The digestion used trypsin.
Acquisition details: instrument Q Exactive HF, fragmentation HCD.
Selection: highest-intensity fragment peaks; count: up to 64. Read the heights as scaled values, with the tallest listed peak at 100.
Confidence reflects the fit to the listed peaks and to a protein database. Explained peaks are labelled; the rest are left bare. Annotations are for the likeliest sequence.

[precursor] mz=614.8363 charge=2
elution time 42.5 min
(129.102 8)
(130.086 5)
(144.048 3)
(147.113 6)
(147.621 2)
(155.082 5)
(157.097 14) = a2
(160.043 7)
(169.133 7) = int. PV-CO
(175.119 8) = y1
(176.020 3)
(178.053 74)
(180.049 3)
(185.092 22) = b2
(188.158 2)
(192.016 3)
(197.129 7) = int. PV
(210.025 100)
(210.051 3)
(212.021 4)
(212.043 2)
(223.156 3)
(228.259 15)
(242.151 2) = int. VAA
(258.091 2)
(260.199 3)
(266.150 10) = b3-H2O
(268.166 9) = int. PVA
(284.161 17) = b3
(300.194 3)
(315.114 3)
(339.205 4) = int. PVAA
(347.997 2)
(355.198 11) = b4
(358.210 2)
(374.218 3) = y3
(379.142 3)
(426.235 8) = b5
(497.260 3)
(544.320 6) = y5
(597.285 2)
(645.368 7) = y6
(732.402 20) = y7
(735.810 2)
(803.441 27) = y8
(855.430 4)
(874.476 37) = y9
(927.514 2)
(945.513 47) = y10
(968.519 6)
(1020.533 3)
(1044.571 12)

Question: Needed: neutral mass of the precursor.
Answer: M = (m/z − 1.00728) × 2 = 1227.658 Da.

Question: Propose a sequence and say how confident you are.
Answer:
- SPVAAASTGLAQR | 99%